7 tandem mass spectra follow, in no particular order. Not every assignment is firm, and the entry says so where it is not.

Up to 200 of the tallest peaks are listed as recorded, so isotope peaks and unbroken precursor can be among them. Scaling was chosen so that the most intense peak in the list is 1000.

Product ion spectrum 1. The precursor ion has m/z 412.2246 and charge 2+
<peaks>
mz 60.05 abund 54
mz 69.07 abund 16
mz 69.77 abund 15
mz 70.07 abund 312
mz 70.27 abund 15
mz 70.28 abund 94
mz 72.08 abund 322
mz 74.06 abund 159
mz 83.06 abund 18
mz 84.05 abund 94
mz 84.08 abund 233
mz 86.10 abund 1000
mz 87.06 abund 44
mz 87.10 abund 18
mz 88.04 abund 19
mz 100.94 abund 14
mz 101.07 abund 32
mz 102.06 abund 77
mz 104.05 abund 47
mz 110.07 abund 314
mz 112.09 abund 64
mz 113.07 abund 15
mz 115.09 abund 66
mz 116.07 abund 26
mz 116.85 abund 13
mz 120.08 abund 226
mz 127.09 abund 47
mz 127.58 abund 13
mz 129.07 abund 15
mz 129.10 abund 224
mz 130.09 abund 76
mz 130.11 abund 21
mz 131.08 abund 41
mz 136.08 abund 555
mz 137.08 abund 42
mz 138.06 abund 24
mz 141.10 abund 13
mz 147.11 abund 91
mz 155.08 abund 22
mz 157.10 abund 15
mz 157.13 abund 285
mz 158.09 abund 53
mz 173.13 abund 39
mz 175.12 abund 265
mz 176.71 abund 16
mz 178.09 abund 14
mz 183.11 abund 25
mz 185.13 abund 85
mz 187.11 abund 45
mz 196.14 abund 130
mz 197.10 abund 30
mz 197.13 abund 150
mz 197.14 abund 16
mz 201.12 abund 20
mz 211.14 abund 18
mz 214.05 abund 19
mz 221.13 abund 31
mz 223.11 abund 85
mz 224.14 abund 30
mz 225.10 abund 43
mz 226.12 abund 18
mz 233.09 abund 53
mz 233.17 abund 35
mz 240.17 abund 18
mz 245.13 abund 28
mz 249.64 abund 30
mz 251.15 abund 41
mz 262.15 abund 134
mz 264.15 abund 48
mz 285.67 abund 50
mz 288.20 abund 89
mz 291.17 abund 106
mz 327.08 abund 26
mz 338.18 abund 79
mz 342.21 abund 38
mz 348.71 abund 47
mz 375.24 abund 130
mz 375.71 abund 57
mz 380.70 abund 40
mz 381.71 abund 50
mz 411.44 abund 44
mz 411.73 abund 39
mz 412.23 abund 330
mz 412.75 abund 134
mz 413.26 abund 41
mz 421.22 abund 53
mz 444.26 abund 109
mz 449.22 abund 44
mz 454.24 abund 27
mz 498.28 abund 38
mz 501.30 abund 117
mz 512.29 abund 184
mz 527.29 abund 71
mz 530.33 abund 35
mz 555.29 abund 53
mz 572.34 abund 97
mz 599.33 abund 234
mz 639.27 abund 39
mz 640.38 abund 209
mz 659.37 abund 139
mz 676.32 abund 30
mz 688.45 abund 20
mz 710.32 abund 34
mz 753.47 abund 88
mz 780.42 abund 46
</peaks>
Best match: [-17.0265]-QLSHSLR (medium, 75%)
Peak identities:
175.12 y1 +R
288.20 y2 +L
375.24 y3 +S
512.29 y4 +H
599.33 y5 +S
449.22 b4
158.09 y1-NH3
84.05 a1
197.13 a2
421.22 a4
412.23 p++
338.18 int. LSH
60.05 imm. S
86.10 imm. L/I
101.07 imm. Q
110.07 imm. H
112.09 imm. R-NH3
87.10 imm. L/I isotope

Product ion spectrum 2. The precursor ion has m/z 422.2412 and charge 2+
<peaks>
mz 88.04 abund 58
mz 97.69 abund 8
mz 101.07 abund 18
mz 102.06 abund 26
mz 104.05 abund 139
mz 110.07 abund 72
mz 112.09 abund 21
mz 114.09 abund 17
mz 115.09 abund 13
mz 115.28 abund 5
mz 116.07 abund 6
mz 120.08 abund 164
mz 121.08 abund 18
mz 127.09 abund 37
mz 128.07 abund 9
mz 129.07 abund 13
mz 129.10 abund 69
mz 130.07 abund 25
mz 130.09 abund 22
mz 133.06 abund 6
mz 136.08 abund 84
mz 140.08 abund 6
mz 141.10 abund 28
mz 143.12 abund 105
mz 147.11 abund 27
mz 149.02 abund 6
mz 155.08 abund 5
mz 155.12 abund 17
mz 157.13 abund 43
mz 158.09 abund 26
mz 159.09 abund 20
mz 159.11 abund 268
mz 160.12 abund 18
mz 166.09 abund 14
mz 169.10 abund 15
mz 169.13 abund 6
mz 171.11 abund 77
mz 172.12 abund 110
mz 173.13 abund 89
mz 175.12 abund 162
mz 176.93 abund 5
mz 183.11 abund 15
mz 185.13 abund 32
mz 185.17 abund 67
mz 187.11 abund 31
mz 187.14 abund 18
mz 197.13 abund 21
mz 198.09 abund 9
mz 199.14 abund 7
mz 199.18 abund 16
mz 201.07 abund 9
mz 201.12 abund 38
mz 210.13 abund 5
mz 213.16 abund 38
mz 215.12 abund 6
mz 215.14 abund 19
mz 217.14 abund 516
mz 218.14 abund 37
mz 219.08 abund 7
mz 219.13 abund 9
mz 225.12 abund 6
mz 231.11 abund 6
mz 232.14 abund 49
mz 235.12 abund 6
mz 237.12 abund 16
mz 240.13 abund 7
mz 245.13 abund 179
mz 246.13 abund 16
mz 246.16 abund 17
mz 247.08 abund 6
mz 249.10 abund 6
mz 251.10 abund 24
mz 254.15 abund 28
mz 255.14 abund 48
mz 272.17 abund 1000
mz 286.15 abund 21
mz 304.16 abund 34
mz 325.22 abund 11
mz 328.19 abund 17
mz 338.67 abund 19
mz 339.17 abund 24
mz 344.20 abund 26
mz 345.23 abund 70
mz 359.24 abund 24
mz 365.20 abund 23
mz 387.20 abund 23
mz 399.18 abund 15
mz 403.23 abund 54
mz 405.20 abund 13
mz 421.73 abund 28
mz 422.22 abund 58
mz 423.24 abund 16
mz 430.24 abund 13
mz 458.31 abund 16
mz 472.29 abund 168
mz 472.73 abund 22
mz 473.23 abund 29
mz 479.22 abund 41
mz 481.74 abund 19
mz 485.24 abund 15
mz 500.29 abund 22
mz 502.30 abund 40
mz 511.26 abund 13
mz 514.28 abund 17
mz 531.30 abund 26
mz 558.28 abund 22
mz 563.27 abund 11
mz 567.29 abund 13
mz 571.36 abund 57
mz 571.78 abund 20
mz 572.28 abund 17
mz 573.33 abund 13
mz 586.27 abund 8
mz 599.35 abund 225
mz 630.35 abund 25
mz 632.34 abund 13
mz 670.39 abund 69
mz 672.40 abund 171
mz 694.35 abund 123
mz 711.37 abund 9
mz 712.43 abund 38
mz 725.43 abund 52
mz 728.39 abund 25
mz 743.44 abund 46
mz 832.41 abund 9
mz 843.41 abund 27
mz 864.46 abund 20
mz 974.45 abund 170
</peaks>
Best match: MIVIDPR (medium, 80%); alternatively MIIVDPR (very low, 10%)
Different peptides fit this precursor.
Peak identities, assuming the first:
175.12 y1 +R
272.17 y2 +P
387.20 y3 +D
500.29 y4 +I
599.35 y5 +V
712.43 y6 +I
245.13 b2 +MI
344.20 b3 +V
158.09 y1-NH3
255.14 y2-NH3
217.14 a2
185.17 int. IV-CO
213.16 int. IV
328.19 int. VID
88.04 imm. D
104.05 imm. M
112.09 imm. R-NH3
218.14 a2 isotope
246.13 b2 isotope

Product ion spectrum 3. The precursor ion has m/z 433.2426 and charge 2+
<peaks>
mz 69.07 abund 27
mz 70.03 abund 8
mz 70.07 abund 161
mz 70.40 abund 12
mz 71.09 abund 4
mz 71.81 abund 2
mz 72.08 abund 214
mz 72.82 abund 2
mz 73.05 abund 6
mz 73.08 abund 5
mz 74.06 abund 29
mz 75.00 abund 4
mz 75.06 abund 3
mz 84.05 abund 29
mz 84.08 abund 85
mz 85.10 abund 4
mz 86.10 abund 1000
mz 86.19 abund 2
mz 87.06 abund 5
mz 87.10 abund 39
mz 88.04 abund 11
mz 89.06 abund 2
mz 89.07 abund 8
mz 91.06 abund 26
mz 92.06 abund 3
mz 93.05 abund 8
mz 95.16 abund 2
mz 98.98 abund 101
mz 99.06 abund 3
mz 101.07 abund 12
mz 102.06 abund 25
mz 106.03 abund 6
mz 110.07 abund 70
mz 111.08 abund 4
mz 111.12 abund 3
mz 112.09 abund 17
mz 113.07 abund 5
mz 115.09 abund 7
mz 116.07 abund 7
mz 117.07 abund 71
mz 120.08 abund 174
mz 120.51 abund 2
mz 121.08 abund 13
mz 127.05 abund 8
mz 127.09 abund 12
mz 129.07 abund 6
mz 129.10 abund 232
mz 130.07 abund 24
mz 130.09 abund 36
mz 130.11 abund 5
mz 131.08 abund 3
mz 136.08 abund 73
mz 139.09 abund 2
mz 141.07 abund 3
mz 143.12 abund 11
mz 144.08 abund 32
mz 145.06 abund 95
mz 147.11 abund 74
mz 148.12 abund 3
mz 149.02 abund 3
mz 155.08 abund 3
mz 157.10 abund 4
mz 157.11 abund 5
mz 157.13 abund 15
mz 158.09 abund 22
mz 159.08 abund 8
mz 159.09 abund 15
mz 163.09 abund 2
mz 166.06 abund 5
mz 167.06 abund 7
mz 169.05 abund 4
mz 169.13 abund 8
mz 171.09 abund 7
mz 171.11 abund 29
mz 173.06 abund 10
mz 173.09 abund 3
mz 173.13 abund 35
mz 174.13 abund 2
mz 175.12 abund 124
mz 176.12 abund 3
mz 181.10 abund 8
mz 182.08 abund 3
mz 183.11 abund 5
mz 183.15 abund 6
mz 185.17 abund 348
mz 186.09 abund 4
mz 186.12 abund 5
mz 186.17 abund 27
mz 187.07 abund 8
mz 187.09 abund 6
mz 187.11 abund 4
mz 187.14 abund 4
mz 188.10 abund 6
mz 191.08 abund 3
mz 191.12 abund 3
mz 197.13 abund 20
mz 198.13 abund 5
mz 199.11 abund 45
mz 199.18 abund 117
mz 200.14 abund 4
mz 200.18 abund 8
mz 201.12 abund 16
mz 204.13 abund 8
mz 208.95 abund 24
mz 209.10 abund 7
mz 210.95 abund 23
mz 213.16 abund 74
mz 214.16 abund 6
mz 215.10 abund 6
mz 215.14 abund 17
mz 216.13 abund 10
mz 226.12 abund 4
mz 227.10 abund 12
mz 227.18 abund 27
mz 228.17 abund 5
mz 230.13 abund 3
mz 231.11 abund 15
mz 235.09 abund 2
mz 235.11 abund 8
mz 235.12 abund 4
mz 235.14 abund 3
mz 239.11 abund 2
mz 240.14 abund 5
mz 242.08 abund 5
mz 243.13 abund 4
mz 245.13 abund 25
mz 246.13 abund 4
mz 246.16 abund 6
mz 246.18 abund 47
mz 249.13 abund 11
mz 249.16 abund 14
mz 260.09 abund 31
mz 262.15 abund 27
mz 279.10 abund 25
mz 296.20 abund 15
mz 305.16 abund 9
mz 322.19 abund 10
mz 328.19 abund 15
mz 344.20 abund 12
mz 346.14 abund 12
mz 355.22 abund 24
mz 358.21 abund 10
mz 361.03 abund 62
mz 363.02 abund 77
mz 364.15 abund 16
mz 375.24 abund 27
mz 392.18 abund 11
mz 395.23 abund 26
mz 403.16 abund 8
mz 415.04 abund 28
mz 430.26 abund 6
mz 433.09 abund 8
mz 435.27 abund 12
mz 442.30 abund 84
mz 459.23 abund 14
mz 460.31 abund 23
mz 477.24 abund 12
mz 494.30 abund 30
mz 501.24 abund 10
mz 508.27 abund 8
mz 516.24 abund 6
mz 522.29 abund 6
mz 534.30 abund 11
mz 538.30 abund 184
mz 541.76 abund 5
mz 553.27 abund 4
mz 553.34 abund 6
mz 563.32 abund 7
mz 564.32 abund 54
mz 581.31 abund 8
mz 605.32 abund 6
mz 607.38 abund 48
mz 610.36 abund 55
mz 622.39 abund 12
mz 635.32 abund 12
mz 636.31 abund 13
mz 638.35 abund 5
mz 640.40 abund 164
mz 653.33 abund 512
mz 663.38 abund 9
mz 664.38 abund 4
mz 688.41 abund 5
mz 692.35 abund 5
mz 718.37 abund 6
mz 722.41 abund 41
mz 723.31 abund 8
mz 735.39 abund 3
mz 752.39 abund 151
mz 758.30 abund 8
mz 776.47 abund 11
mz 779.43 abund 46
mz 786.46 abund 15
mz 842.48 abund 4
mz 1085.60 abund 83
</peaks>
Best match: IVDYLSR (fairly high, 95%)
PTMs: none | Molecular formula: C39H64N10O12
Peak identities:
175.12 y1 +R
262.15 y2 +S
375.24 y3 +L
538.30 y4 +Y
653.33 y5 +D
752.39 y6 +V
213.16 b2 +IV
328.19 b3 +D
157.11 y1-H2O
158.09 y1-NH3
245.13 y2-NH3
358.21 y3-NH3
635.32 y5-H2O
185.17 a2
173.13 int. LS-CO
183.11 int. LS-H2O
187.11 int. VD-CO
201.12 int. LS
215.10 int. VD
279.10 int. DY
392.18 int. DYL
72.08 imm. V
86.10 imm. L/I
88.04 imm. D
112.09 imm. R-NH3
136.08 imm. Y
73.08 imm. V isotope
87.10 imm. L/I isotope
174.13 int. LS-CO isotope
176.12 y1 isotope
186.17 a2 isotope
214.16 b2 isotope
246.13 y2-NH3 isotope

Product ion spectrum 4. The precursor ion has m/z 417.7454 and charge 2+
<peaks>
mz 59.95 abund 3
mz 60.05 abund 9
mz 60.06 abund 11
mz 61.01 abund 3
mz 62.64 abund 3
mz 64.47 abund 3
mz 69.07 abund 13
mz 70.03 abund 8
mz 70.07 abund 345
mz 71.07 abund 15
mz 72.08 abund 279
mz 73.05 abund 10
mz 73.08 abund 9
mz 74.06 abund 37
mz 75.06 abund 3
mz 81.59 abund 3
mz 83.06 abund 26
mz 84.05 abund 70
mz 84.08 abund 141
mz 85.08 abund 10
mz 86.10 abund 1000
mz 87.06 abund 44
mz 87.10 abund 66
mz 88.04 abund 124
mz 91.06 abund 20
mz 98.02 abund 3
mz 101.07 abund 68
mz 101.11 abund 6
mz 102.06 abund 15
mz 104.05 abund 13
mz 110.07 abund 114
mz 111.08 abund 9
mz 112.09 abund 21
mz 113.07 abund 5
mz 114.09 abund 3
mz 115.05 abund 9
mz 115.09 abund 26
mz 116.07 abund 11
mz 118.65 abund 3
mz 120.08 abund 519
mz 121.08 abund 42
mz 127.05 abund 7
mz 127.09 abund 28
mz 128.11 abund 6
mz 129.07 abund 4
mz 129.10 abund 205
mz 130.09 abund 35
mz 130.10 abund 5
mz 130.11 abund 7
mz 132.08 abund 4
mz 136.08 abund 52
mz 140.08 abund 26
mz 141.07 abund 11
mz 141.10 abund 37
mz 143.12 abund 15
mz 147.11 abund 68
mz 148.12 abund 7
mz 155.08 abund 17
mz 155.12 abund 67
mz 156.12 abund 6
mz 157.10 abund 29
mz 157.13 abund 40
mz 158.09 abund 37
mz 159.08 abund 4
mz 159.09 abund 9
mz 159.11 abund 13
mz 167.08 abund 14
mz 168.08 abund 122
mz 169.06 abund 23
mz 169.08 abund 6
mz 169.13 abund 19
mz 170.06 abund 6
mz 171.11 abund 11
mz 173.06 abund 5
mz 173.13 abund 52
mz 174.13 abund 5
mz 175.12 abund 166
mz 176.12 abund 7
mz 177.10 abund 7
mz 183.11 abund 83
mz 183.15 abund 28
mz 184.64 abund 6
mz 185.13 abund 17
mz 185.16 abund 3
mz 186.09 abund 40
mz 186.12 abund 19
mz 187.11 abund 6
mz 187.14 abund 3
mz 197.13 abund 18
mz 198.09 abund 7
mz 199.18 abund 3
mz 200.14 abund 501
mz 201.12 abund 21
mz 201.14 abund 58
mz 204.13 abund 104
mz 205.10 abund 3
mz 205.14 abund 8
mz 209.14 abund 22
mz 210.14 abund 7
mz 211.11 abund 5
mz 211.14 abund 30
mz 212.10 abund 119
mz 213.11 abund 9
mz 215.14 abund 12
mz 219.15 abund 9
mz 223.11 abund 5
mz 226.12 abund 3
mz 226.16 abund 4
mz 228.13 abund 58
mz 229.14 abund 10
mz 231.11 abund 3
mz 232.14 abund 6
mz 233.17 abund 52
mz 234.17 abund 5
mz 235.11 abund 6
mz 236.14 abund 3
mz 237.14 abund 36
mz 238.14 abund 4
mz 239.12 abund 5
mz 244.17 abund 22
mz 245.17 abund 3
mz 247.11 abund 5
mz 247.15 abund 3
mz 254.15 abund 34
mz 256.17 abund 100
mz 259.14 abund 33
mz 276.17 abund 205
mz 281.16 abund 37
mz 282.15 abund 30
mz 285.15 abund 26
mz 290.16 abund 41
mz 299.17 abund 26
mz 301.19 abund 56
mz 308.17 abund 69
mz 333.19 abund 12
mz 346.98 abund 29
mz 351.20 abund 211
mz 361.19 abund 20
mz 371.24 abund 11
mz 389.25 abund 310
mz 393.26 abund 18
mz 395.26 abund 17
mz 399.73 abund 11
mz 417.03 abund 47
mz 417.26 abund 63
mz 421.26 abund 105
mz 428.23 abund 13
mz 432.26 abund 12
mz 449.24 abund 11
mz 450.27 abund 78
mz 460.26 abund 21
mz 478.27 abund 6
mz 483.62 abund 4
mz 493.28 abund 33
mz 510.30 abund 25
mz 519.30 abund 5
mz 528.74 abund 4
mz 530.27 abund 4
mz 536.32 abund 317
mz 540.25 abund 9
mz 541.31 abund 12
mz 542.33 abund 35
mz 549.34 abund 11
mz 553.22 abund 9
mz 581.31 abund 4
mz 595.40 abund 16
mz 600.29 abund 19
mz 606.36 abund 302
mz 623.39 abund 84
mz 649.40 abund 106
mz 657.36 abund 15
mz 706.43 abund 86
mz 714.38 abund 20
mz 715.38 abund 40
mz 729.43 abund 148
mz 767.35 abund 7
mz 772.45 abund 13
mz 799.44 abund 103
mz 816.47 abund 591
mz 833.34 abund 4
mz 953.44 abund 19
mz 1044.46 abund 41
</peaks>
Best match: QGLFLTR (fairly high, 95%)
PTMs: none | Molecular formula: C38H63N11O10 | From protein: HTH-type transcriptional regulator MalT (malT, A0A156ZUZ5) | Residues: 304-310 | Protein's organism: Enterobacter cloacae
Peak identities:
175.12 y1 +R
276.17 y2 +T
389.25 y3 +L
536.32 y4 +F
649.40 y5 +L
706.43 y6 +G
186.09 b2 +QG
299.17 b3 +L
259.14 y2-NH3
371.24 y3-H2O
519.30 y4-NH3
168.08 b2-H2O
169.06 b2-NH3
281.16 b3-H2O
282.15 b3-NH3
428.23 b4-H2O
541.31 b5-H2O
101.07 a1
158.09 a2
74.06 imm. T
84.05 imm. Q-NH3
86.10 imm. L/I
112.09 imm. R-NH3
120.08 imm. F
87.10 imm. L/I isotope
121.08 imm. F isotope
169.08 b2-H2O isotope
170.06 b2-NH3 isotope
176.12 y1 isotope

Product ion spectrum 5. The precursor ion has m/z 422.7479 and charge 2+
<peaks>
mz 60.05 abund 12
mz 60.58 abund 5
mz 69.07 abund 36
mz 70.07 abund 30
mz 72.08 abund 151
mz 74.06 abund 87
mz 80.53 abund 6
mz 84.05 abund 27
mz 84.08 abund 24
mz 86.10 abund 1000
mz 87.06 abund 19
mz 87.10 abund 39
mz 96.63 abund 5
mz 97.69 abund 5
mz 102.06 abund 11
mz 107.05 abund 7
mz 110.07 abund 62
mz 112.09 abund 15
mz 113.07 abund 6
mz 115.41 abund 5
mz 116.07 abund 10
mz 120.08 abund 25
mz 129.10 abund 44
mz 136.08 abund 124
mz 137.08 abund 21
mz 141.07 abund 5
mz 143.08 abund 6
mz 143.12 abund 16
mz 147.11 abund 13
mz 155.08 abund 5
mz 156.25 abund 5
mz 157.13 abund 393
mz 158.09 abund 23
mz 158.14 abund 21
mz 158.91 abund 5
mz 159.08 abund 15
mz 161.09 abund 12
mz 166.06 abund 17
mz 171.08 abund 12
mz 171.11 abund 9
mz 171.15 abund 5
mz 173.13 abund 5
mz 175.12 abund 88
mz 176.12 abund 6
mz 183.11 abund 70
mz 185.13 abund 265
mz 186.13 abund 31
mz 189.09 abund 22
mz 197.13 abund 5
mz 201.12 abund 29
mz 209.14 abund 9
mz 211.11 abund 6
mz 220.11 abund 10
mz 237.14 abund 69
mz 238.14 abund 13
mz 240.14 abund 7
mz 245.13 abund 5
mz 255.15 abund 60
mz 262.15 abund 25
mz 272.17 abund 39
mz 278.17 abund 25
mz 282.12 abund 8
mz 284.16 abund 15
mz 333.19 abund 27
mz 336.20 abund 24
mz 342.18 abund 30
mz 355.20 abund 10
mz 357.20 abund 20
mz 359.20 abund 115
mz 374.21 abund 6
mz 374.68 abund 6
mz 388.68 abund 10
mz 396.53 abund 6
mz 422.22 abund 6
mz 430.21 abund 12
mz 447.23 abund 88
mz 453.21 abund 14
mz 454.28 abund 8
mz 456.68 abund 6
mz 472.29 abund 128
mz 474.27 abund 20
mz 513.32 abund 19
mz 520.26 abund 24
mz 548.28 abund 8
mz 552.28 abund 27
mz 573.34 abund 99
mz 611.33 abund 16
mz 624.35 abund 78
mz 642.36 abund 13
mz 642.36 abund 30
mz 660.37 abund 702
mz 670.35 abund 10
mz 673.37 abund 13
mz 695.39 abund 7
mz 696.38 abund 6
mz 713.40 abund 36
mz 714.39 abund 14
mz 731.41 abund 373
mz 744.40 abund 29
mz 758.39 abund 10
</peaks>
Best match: IASTLSPR (high, 99%)
PTMs: none | Molecular formula: C36H65N11O12
Peak identities:
175.12 y1 +R
272.17 y2 +P
359.20 y3 +S
472.29 y4 +L
573.34 y5 +T
660.37 y6 +S
731.41 y7 +A
185.13 b2 +IA
158.09 y1-NH3
255.15 y2-NH3
342.18 y3-NH3
454.28 y4-H2O
278.17 y5-H2O++
642.36 y6-H2O
713.40 y7-H2O
357.20 y7-H2O++
355.20 b4-H2O
157.13 a2
141.07 int. AS-H2O
159.08 int. AS
161.09 int. ST-CO
171.08 int. ST-H2O
173.13 int. LS-CO
183.11 int. LS-H2O
189.09 int. ST
201.12 int. LS
60.05 imm. S
70.07 imm. P
74.06 imm. T
86.10 imm. L/I
112.09 imm. R-NH3
87.10 imm. L/I isotope
158.14 a2 isotope
176.12 y1 isotope
186.13 b2 isotope

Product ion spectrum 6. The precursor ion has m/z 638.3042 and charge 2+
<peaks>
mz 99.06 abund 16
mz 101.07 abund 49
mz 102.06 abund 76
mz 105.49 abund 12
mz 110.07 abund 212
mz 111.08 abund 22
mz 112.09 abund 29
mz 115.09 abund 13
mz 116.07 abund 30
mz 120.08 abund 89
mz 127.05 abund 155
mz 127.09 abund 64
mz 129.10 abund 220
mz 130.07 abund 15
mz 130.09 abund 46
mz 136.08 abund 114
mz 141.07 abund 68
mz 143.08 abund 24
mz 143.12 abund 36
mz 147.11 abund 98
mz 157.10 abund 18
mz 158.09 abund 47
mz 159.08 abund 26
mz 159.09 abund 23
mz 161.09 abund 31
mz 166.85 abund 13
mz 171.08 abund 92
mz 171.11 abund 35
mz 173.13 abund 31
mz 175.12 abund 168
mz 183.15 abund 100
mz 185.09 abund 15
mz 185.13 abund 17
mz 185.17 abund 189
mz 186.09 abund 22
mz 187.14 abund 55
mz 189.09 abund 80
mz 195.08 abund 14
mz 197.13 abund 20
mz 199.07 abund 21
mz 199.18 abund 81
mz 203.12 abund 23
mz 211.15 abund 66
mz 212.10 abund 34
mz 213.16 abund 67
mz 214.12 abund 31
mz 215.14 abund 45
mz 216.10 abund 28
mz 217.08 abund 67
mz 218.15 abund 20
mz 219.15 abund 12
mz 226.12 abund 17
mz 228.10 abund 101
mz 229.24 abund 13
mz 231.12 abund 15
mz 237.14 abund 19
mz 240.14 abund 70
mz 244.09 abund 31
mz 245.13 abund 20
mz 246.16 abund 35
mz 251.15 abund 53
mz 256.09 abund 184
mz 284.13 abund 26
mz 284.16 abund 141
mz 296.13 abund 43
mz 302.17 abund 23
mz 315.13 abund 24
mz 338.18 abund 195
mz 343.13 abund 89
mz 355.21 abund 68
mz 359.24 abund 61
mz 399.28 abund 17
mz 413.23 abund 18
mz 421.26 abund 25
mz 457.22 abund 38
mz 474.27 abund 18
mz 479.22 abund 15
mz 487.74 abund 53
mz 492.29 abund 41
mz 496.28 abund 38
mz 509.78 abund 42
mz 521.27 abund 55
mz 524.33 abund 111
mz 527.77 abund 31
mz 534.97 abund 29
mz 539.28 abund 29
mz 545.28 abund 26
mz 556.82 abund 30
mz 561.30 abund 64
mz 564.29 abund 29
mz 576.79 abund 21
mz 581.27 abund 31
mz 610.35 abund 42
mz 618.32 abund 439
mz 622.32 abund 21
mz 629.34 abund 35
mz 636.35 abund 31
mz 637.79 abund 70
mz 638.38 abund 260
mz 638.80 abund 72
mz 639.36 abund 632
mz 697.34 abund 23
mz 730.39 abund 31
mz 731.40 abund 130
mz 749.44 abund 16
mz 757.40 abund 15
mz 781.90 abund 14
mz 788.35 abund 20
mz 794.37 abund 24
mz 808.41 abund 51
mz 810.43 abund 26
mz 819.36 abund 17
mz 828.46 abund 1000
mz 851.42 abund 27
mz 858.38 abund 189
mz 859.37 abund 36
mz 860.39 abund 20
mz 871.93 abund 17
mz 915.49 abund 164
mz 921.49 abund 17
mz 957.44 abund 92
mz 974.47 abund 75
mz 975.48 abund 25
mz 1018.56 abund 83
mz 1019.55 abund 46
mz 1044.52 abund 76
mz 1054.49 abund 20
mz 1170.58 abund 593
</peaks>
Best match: unknown

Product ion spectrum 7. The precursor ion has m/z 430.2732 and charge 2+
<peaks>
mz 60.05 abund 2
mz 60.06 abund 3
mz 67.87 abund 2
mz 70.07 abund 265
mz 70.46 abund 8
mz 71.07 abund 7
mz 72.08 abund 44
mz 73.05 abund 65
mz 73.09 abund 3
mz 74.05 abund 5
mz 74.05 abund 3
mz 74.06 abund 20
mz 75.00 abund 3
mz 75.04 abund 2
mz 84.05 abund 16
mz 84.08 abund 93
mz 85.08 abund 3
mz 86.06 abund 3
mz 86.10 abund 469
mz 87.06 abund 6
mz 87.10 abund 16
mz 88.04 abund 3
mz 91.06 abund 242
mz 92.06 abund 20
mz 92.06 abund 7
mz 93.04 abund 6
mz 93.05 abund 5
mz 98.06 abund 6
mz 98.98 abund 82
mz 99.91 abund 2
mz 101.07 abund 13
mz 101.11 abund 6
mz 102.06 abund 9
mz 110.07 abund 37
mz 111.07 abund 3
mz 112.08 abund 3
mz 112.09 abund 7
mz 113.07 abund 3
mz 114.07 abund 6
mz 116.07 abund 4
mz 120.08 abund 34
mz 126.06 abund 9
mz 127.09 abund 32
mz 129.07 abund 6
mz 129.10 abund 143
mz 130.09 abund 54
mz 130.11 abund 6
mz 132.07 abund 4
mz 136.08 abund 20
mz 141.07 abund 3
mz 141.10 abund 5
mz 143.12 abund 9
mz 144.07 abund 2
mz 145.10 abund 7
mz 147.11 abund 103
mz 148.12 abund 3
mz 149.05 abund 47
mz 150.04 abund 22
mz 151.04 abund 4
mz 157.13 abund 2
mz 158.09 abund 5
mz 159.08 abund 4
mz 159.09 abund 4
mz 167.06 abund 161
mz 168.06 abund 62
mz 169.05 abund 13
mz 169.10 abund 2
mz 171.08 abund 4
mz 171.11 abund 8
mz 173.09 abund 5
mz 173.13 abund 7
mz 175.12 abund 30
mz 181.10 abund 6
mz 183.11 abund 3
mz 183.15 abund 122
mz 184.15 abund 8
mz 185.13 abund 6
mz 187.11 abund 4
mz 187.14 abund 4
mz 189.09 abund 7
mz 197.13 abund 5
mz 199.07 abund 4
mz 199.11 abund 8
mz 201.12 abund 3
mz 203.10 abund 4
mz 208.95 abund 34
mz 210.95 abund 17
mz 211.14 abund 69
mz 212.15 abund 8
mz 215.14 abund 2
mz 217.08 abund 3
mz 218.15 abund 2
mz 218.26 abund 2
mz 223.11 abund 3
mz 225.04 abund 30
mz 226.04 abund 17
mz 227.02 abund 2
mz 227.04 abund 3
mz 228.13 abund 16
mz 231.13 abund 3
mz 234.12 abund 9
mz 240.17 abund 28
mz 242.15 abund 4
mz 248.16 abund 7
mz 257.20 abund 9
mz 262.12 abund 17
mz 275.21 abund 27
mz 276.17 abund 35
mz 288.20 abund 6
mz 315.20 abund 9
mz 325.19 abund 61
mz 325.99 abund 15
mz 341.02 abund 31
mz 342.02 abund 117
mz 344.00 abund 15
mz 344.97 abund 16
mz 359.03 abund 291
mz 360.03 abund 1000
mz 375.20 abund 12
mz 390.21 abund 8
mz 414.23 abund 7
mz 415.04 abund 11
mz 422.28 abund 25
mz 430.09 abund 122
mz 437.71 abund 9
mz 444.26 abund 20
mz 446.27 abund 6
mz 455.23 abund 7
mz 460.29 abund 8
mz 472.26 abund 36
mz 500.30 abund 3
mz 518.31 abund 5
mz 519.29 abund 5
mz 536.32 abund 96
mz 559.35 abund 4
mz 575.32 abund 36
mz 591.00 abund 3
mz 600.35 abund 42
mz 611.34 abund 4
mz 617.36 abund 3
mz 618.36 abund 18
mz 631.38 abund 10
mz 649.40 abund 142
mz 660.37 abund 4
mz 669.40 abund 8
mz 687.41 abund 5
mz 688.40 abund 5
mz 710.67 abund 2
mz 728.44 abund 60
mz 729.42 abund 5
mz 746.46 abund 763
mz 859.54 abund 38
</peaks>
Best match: LPLNFKK (fairly high, 95%)
PTMs: none | Molecular formula: C42H70N10O9
Peak identities:
147.11 y1 +K
275.21 y2 +K
422.28 y3 +F
536.32 y4 +N
649.40 y5 +L
746.46 y6 +P
211.14 b2 +LP
129.10 y1-H2O
130.09 y1-NH3
257.20 y2-H2O
519.29 y4-NH3
729.42 y6-NH3
183.15 a2
859.54 p
228.13 int. LN
234.12 int. NF-CO
262.12 int. NF
276.17 int. FK
325.19 int. PLN
375.20 int. LNF
390.21 int. NFK
472.26 int. PLNF
600.35 int. PLNFK
70.07 imm. P
84.08 imm. K-NH3
86.10 imm. L/I
87.06 imm. N
101.11 imm. K
120.08 imm. F
71.07 imm. P isotope
85.08 imm. K-NH3 isotope
87.10 imm. L/I isotope
130.11 y1-H2O isotope
148.12 y1 isotope
184.15 a2 isotope
212.15 b2 isotope

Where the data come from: Sample species: Enterobacter cloacae. Cells treated overnight with probe plus NV716 were bead-lysed, clicked to desthiobiotin-PEG3-azide and enriched on streptavidin. Proteins ran briefly into a NuPAGE gel and were trypsin digested. LC-MS/MS ran on a Q Exactive Plus with HCD, label-free quantification. Protease: trypsin. Instrument = Q Exactive Plus. Charge deconvolution was applied to those fragments whose charge was readable.